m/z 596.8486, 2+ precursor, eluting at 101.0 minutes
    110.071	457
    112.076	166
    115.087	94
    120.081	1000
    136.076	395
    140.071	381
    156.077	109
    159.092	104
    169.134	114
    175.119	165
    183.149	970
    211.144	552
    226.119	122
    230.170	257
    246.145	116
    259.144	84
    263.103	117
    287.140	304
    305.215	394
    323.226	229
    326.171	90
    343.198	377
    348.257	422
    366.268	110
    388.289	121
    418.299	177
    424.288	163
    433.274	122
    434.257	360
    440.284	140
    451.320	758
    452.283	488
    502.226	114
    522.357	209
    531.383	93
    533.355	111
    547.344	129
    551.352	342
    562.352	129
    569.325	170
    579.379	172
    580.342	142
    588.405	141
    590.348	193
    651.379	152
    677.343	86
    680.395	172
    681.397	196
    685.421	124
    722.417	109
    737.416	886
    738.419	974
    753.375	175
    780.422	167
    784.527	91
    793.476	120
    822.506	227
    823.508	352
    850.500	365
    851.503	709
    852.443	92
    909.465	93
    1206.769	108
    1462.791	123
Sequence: (+42.01)-PFLDVQK(+304.21) 0.99
Molecular formula: C50[13C]7H90N10[15N]2O15 | Monoisotopic mass: 1191.6824 Da | Matched intensity: 21% | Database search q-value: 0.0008 | Neutral mass: 1191.683 Da
Ion assignments:
F immonium	120.08
y1	451.32
whole tag	305.22
b1	140.07
b2	287.14
y2	579.38
a1	112.08
y2-NH3	562.35
y4	793.48
a2	259.14

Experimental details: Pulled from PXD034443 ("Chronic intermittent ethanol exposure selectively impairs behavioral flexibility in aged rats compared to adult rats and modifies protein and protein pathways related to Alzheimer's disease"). The sample derives from Rattus norvegicus. The sample: material: hippocampus; time: young adult (8 weeks old at start); tmt mix: ethanol gavage and water gavage rats; fraction: 3. Cleaved with trypsin. Run on Q Exactive HF.